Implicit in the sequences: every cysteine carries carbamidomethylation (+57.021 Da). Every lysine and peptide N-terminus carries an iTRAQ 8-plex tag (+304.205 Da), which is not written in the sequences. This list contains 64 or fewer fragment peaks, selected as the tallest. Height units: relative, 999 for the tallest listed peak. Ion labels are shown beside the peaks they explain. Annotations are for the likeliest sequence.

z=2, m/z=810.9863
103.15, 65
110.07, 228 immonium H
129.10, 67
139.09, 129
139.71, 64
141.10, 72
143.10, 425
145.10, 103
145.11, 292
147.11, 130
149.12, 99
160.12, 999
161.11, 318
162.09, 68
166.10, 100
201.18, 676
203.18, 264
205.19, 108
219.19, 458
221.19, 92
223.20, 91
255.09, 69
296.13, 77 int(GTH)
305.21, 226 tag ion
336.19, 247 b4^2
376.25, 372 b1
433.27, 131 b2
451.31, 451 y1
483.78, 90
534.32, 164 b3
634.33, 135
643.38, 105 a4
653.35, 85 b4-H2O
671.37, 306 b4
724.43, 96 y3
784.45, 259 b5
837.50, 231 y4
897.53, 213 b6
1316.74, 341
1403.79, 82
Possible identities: {"AGTHILCIK": "near certain"}
Mods: only the fixed ones
Calculated monoisotopic mass: 1619.9643 Da
Bond coverage: 7 of 8
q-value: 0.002
Measured neutral mass: 1619.958 Da

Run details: Peptides were generated by digestion with trypsin. The spectra were recorded on Q Exactive.